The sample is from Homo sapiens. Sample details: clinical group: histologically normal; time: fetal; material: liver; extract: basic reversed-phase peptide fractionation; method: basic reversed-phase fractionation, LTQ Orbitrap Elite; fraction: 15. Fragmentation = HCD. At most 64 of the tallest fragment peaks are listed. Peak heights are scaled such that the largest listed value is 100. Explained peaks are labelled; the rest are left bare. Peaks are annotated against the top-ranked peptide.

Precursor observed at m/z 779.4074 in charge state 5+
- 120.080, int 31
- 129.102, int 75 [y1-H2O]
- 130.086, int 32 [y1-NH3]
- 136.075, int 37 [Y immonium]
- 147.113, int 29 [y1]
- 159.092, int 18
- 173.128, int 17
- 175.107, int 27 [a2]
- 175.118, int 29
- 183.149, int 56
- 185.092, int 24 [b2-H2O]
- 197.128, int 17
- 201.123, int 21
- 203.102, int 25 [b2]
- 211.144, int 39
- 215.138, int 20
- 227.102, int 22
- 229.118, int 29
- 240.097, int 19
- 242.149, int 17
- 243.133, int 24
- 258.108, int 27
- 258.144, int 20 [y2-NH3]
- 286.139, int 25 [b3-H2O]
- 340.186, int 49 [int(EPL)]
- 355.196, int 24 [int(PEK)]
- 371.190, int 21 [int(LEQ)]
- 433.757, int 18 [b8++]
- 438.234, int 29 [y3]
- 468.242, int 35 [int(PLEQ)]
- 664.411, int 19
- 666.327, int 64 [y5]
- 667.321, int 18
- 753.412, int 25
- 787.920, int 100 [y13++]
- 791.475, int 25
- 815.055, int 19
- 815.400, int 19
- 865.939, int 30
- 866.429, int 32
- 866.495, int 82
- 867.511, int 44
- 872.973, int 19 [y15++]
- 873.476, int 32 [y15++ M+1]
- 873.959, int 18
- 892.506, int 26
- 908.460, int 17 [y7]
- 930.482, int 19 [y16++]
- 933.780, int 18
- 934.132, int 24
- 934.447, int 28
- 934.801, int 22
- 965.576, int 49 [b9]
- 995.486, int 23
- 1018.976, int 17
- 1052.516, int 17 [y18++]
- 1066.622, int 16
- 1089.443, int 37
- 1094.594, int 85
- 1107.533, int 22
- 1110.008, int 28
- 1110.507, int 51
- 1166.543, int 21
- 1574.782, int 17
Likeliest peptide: TTTPRPVIVEPLEQLDDEDGLPEKLAQKNPMYQK
Chance of being right: 90%
PTMs: none; Elemental formula: C171H278N44O57S; Intensity explained: 41%; Source protein: Splicing factor, proline- and glutamine-rich (SFPQ, P23246); Position in protein: 439-472; Species: Homo sapiens; Observed mass: 3892.001 Da